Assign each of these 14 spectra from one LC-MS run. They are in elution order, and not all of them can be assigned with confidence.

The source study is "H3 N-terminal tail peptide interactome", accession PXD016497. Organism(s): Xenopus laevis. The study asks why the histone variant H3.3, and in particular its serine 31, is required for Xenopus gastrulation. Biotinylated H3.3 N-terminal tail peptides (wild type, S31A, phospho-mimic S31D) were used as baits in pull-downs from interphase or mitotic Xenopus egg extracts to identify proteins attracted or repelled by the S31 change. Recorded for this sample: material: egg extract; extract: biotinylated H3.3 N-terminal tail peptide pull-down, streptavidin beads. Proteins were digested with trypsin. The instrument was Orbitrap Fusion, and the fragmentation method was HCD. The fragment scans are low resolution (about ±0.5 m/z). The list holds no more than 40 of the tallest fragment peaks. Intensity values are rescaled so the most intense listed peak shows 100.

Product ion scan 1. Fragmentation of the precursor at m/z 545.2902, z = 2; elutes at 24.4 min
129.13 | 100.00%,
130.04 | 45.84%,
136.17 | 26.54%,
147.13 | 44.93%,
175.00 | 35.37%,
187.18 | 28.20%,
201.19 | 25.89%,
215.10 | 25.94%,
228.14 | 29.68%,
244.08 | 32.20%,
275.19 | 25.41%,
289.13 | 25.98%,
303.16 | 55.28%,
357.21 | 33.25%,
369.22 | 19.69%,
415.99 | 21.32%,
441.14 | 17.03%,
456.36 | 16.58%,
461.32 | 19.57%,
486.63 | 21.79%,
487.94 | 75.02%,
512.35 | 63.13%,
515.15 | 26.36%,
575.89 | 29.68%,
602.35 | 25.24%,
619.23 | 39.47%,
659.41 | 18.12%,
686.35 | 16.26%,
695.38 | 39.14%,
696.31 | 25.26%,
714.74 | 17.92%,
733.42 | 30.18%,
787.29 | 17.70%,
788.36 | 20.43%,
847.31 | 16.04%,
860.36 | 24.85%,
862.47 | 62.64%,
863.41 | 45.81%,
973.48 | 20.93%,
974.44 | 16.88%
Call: VQEMSVIQR
Probability: 99%
Peak identities: 862.47 y7; 303.16 y2; 175.00 y1; 357.21 b3; 733.42 y6; 228.14 b2; 602.35 y5; 973.48 y8-NH3; 787.29 b7

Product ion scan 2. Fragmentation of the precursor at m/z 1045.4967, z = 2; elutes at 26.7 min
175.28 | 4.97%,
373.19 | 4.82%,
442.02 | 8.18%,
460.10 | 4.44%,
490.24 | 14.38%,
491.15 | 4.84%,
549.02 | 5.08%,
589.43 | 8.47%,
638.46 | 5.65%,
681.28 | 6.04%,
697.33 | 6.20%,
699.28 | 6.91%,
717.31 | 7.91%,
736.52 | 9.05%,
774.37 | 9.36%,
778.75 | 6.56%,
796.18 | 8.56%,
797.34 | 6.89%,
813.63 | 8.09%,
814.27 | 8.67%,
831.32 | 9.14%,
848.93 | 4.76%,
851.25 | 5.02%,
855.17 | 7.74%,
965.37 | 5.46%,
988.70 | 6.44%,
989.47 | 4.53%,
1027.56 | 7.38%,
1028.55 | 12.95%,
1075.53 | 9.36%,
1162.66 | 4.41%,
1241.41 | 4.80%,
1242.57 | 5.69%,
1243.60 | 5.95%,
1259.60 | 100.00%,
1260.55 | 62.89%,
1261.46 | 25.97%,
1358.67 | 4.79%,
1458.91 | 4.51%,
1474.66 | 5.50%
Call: GSNNSGTNVPSSTLGQVSNNR
Probability: 99%
Peak identities: 1259.60 y12; 1260.55 y12 13C; 490.24 y4; 774.37 y7; 1075.53 y10; 831.32 b9; 814.27 b9-NH3; 589.43 y5; 442.02 b5-H2O; 717.31 y6; 699.28 y6-H2O; 988.70 y9; 1242.57 y12-NH3; 175.28 y1; 491.15 y4 13C; 373.19 b4; 1358.67 y13; 460.10 b5; 1162.66 y11

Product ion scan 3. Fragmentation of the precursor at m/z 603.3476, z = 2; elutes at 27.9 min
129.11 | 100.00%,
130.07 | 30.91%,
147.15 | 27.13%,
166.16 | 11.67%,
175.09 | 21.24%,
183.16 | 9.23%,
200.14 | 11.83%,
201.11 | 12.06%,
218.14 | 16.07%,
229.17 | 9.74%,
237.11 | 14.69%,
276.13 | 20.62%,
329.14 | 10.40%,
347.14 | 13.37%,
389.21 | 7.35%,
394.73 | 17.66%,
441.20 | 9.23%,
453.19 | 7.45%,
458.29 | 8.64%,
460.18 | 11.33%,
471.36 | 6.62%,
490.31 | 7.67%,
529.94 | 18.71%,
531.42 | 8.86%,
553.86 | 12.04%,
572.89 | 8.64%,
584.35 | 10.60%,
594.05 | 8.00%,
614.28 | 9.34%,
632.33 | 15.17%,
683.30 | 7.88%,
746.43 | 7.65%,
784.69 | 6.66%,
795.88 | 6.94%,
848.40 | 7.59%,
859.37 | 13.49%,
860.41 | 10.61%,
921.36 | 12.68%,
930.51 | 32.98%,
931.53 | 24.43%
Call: FKANITALEAK
Probability: 99%
Peak identities: 129.11 y1-H2O; 930.51 y9; 147.15 y1; 931.53 y9 13C; 276.13 b2; 529.94 y10++; 218.14 y2; 632.33 y6; 859.37 y8 or b8; 347.14 y3 or b3; 201.11 y2-NH3; 200.14 y2-H2O; 460.18 y4; 329.14 b3-H2O or y3-H2O; 614.28 y6-H2O; 531.42 y5; 746.43 b7

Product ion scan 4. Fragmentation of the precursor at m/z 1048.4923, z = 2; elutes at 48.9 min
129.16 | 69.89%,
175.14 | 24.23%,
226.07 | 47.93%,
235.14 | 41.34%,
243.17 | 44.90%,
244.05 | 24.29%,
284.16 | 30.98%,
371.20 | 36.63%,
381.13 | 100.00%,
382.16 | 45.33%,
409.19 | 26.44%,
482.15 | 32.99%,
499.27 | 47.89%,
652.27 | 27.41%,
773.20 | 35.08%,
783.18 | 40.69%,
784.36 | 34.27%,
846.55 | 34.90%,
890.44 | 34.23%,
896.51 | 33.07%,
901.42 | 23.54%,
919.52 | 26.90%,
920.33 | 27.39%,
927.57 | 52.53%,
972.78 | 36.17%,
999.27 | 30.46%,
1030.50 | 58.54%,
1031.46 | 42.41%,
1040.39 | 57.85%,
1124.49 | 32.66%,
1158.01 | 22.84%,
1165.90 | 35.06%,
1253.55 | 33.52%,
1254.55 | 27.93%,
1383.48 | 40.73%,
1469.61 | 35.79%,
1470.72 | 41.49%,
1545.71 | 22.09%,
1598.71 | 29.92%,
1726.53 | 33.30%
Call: AGNKQQSEEDLLMQDFSR
Probability: 99%
Peak identities: 129.16 b2; 1040.39 precursor-NH3++; 927.57 y15++; 226.07 b3-NH3; 499.27 b5; 243.17 b3; 783.18 y6; 371.20 b4; 1469.61 y12; 1253.55 y10; 896.51 y7; 482.15 b5-NH3; 1124.49 y9; 1254.55 y10 13C; 652.27 y5; 409.19 y3; 175.14 y1

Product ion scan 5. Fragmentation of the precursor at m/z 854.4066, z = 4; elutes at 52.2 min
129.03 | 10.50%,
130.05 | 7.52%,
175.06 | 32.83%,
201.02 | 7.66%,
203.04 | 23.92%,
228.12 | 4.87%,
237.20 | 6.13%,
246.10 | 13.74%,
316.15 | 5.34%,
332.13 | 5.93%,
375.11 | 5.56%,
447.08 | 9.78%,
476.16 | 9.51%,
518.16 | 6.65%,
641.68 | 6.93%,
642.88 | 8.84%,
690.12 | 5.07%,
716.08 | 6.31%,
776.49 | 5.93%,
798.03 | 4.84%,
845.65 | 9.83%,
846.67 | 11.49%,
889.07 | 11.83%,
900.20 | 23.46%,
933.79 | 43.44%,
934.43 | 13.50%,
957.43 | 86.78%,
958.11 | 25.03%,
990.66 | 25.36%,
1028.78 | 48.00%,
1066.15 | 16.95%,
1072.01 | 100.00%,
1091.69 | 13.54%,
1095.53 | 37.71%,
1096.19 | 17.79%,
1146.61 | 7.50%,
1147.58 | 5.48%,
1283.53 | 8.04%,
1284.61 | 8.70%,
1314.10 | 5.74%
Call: MAEDVATASSYREVQPQHMHLELTVDTEAR
Probability: 99%
Peak identities: 957.43 y25+++; 1028.78 y27+++; 933.79 y24+++; 1095.53 y29+++; 175.06 y1; 203.04 b2; 246.10 y2; 889.07 y15++; 447.08 b4; 476.16 y4; 1283.53 y11; 1146.61 y10; 641.68 b12++; 518.16 a5; 332.13 b3; 776.49 y13++; 1314.10 y22++; 375.11 y3; 1147.58 y10 13C; 228.12 y2-H2O

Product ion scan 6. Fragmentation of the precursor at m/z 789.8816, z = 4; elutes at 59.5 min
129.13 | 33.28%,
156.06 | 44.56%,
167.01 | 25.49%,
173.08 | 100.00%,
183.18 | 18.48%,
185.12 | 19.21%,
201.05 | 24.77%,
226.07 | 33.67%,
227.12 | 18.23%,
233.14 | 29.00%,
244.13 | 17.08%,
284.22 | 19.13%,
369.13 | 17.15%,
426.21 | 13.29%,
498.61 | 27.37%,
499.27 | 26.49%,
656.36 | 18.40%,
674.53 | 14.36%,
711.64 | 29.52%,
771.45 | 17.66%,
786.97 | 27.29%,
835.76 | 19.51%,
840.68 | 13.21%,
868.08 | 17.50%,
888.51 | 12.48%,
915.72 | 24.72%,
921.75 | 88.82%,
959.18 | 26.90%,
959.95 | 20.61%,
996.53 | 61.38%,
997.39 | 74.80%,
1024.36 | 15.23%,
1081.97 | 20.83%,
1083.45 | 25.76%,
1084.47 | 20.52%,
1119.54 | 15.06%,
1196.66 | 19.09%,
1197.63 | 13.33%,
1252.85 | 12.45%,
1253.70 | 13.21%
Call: EMEPLGWVHTQPNESPQLSPQDVTTHAK
Probability: 60%
Close rivals: something else, probability 40%
Peak identities: 996.53 y9; 129.13 y1-H2O; 711.64 y13++; 233.14 a2; 1083.45 y10; 201.05 y2-NH3; 1084.47 y10 13C; 1196.66 y11; 656.36 y6; 771.45 y7; 244.13 b4++ or b2-NH3; 1197.63 y11 13C

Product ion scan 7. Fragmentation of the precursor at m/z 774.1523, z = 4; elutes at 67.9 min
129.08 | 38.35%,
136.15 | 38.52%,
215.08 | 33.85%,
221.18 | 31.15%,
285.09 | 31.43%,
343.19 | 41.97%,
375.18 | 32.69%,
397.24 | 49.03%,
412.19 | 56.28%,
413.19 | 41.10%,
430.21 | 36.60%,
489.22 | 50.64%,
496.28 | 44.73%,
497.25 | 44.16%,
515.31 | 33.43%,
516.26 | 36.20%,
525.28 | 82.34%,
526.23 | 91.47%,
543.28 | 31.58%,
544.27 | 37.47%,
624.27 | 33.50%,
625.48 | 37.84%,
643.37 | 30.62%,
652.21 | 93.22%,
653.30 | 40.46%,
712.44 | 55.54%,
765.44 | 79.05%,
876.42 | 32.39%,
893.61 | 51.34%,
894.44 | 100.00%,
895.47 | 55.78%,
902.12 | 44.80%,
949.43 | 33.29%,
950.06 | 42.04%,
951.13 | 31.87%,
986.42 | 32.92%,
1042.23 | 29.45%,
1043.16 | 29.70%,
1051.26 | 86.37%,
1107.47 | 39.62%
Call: QGVEVIIDKENHLTPEIAGGVELYNGNGK
Probability: 90%
Peak identities: 894.44 y8; 652.21 y6; 1051.26 b20++; 765.44 y7; 895.47 y8 13C; 489.22 y5; 902.12 b16++; 653.30 y6 13C; 1107.47 y11; 136.15 immonium Y; 129.08 y1-H2O; 375.18 y4; 285.09 b3; 1042.23 b20-H2O++

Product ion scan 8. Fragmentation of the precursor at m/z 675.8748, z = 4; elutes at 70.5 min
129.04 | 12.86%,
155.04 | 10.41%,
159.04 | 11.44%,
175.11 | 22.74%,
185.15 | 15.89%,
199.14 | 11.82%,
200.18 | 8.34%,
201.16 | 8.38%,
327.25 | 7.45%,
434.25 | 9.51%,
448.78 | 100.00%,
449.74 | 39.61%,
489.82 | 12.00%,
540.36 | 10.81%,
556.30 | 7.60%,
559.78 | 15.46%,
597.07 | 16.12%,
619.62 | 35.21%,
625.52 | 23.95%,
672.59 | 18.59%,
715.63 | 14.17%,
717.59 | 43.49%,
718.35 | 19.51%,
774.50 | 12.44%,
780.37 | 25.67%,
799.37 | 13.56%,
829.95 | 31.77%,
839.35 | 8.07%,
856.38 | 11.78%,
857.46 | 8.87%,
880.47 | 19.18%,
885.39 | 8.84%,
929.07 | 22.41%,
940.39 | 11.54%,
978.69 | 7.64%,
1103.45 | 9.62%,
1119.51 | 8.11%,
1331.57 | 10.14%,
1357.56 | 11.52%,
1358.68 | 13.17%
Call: MAGAAHFLGPSNLSPGLTPLIVPQRR
Probability: 90%
Peak identities: 717.59 y13++; 625.52 y11++ or b13-H2O++; 175.11 y1; 672.59 y19+++; 597.07 y10++; 185.15 b2-H2O; 799.37 b8; 489.82 y8++; 856.38 b9; 540.36 y9++; 978.69 y8; 556.30 y4

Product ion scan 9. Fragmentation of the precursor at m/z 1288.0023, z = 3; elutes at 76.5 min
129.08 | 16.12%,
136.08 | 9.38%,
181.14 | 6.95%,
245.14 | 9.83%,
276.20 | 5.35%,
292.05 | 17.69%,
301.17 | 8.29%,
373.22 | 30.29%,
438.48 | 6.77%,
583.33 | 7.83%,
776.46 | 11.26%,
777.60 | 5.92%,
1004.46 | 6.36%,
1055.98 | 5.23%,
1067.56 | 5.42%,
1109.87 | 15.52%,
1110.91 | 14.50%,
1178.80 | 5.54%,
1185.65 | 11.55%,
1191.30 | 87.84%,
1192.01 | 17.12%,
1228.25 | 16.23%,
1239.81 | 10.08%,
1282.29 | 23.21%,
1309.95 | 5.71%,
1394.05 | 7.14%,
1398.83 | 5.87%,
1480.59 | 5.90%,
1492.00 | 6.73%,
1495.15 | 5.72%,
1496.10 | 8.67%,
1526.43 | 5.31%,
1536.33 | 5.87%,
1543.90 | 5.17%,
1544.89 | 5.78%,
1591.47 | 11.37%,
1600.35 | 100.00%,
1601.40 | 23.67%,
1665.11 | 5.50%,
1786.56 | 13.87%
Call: YQPFKPLSNGGIIILRDTSEEEEQLVEPVAAHGPK
Probability: 60%
Close rivals: something else, probability 40%
Peak identities: 1191.30 y33+++; 1282.29 precursor-H2O+++; 292.05 b2; 129.08 y1-H2O; 1109.87 y31+++; 776.46 y8; 136.08 immonium Y; 301.17 y3; 1394.05 y26++; 1004.46 y10; 777.60 y8 13C; 1398.83 b13-NH3; 1495.15 y28++; 1543.90 b27++

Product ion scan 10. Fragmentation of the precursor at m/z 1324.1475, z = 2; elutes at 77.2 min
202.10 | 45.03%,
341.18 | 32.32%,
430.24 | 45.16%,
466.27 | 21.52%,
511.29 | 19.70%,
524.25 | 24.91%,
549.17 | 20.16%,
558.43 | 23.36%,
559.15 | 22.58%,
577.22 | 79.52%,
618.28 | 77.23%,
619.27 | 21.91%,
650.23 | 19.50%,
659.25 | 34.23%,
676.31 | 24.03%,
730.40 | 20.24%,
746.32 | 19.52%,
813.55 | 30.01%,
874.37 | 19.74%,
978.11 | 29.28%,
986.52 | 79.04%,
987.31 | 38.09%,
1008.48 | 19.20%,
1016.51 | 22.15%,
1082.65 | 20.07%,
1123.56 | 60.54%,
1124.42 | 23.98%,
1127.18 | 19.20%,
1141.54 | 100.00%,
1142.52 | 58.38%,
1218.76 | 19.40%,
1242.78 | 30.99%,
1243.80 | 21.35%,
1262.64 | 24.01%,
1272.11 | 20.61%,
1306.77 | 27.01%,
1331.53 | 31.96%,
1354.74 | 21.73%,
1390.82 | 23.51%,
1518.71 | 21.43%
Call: SNLDFVPENIEFTPAVQKPDDSGK
Probability: 90%
Peak identities: 1141.54 y11; 577.22 b5; 986.52 y18++; 618.28 y6; 1123.56 y11-H2O; 1142.52 y11 13C; 430.24 b4; 202.10 b2; 659.25 b6-NH3; 1242.78 y12; 676.31 b6; 1124.42 y11-H2O 13C; 559.15 b5-H2O; 1016.51 b9; 619.27 y6 13C; 1518.71 y14; 1243.80 y12 13C; 874.37 y8; 746.32 y7

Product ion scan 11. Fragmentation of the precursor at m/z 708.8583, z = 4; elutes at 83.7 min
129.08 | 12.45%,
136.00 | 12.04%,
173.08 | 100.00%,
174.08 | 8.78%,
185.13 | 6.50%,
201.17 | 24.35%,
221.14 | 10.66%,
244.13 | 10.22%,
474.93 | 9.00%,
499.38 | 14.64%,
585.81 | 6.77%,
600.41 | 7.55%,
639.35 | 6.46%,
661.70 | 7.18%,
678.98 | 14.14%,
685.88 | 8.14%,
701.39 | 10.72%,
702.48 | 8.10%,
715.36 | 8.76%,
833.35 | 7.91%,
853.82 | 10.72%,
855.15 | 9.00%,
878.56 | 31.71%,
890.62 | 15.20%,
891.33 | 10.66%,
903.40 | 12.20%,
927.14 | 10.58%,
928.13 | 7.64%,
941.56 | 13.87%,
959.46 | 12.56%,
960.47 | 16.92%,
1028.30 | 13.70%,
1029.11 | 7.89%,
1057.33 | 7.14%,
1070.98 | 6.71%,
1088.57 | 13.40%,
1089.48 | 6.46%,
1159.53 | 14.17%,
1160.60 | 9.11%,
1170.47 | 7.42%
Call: TVADDYIHISAALTCVAEEETTPVRK
Probability: 90%
Peak identities: 173.08 a2; 878.56 y24+++; 201.17 b2; 499.38 y4; 1159.53 y10; 941.56 y8-H2O; 1088.57 y9; 959.46 y8; 129.08 y1-H2O; 903.40 y17++; 136.00 immonium Y; 701.39 y6; 244.13 a3; 1160.60 y10 13C; 685.88 b13++ or y19+++; 600.41 y5; 1057.33 b20-H2O++; 1089.48 y9 13C

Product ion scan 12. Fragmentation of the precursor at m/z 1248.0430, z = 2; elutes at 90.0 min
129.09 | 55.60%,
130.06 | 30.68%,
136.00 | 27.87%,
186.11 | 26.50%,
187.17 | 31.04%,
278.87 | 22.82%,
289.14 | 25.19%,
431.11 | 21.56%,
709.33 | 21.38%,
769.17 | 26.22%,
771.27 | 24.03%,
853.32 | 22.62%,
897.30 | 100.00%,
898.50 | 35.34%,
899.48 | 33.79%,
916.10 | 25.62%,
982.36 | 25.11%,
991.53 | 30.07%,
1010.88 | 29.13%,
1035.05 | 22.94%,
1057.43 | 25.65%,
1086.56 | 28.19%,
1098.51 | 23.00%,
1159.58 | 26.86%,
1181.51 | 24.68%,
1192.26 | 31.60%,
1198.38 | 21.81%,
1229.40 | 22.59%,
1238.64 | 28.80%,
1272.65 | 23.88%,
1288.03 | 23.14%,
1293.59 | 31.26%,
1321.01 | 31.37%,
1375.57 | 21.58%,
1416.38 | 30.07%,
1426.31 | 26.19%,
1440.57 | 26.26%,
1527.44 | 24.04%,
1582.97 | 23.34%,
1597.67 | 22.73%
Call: VSVSDYDDSSDSDLIGAFECTAAK
Probability: 90%
Peak identities: 897.30 y9; 129.09 y1-H2O; 898.50 y9 13C; 187.17 b2; 1238.64 y12; 136.00 immonium Y; 1440.57 y14; 769.17 y7; 289.14 y3; 1527.44 y15; 1597.67 y16-NH3; 853.32 a8; 1229.40 a12; 1198.38 y23++

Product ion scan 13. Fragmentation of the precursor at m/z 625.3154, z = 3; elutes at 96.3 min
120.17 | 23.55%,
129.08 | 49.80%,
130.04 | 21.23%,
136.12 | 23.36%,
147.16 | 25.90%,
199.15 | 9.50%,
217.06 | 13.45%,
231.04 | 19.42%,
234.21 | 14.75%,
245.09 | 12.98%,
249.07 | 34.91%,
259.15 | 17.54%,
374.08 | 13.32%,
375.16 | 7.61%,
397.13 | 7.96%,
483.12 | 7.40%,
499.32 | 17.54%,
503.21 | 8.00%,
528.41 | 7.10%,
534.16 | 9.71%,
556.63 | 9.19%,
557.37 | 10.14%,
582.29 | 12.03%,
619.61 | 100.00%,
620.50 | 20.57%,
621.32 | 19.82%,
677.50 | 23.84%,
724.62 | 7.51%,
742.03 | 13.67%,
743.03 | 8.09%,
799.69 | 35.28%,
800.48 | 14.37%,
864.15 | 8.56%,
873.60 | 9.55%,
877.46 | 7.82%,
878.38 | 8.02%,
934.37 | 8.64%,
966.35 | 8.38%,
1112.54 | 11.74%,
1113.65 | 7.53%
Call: EFDELKDALREFFSK
Probability: 99%
Peak identities: 619.61 precursor-H2O+++; 129.08 y1-H2O; 799.69 y13++; 249.07 a2; 147.16 y1; 677.50 y11++; 120.17 immonium F; 259.15 b2-H2O; 499.32 y8++; 234.21 y2; 742.03 y12++; 217.06 y2-NH3; 374.08 b3-H2O; 1112.54 y9; 556.63 y9++; 864.15 y14-H2O++ or b14++; 503.21 b4-H2O; 877.46 b7; 1113.65 y9 13C; 528.41 y4

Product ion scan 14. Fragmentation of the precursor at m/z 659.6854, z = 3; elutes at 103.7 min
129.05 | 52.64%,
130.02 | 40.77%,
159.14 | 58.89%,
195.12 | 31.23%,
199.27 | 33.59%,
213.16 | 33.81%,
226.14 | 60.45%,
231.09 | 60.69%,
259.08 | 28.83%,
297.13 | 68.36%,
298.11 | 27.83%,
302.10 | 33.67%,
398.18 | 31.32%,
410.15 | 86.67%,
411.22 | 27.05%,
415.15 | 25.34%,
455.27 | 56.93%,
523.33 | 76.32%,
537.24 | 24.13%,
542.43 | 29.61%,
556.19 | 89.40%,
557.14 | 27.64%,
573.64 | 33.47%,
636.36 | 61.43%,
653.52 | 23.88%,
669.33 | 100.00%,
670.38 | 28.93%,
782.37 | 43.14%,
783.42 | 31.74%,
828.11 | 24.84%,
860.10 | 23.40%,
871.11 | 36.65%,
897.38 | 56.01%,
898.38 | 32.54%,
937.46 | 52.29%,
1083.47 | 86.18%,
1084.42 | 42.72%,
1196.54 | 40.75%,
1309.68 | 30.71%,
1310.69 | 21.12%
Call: EEPQAIIIWDILTGHNK
Probability: 99%
Peak identities: 669.33 y6; 556.19 y5; 1083.47 y9; 231.09 a2; 159.14 immonium W; 455.27 y4; 897.38 y8; 129.05 y1-H2O; 782.37 y7; 1084.42 y9 13C; 1196.54 y10; 573.64 y15+++; 898.38 y8 13C; 398.18 y3; 1309.68 y11; 542.43 y9++; 670.38 y6 13C; 259.08 b2; 557.14 y5 13C; 537.24 b5-H2O; 653.52 precursor-H2O+++; 860.10 y15++; 1310.69 y11 13C